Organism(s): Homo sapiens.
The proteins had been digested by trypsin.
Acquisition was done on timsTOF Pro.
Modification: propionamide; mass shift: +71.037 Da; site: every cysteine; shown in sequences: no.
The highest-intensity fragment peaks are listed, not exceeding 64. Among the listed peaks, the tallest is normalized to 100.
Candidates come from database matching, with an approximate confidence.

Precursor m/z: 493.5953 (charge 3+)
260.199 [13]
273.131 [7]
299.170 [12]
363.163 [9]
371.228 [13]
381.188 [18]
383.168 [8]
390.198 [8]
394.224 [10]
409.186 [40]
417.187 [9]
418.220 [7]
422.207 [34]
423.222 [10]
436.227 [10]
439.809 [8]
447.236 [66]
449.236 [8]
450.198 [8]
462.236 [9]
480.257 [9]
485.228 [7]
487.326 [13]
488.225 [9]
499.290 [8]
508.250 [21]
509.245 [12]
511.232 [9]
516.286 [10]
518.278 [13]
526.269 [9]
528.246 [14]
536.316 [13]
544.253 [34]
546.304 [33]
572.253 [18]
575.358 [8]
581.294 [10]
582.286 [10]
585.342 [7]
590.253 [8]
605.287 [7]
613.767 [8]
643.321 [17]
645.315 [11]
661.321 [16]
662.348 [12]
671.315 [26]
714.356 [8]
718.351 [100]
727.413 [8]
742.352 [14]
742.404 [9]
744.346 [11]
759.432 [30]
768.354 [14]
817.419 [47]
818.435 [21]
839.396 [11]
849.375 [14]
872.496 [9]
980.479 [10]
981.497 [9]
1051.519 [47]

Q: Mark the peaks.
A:
- 447.236: y3
- 546.304: y4
- 661.321: y5
- 718.351: y6
- 817.419: y7
- 980.479: y8
- 1051.519: y9
- 526.269: y9++
- 499.290: b5
- 662.348: b6
- 818.435: b8
- 643.321: y5-H2O
- 581.294: y10-H2O++
- 645.315: b6-NH3
- 299.170: int VQA
- 363.163: int QAY
- 409.186: int GDVH
- 462.236: int VQAY

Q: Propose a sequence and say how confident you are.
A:
* TVVQAYVGDVHYK (confidence 99%)

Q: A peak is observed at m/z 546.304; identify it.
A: The annotation at m/z 546.304 is y4, which stands for the last 4 residues (VHYK), charge 1+.

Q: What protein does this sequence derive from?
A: Plasma membrane calcium-transporting ATPase 2 (ATP2B2, Q01814), residues 510 to 522.